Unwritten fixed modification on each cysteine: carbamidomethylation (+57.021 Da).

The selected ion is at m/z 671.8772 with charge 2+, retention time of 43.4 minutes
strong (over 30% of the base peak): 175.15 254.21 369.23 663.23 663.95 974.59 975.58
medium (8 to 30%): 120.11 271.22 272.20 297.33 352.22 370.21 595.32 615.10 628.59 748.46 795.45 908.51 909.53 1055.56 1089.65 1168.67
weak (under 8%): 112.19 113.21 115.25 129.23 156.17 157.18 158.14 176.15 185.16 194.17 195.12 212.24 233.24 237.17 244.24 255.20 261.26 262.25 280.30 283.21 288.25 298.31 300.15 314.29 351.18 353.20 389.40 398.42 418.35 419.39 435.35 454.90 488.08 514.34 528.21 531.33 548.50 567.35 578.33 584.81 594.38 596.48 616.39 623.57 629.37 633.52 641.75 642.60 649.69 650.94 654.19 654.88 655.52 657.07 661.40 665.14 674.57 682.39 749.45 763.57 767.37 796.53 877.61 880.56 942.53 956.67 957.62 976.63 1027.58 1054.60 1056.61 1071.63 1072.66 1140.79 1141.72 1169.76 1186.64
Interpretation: PRDPESLLFLR
Reliability: 90%
Alternative assignments: nothing close
Modified residues: none; Elemental formula: C61H99N17O17; Monoisotopic mass: 1341.7405 Da; Backbone bonds with an ion: 3 of 10; Measured neutral mass: 1341.740 Da; Residues the ladder does not order: P1-E5, S6-F9
Assignments: 748.46 [y6]; 1055.56 [b9]; 584.81 [b10^2]; 531.33 [y4-17]; 351.18 [b3-18]

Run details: Conditions of this sample: run type: standard. Precursors were fragmented using HCD. Sample: chemically synthesised peptides.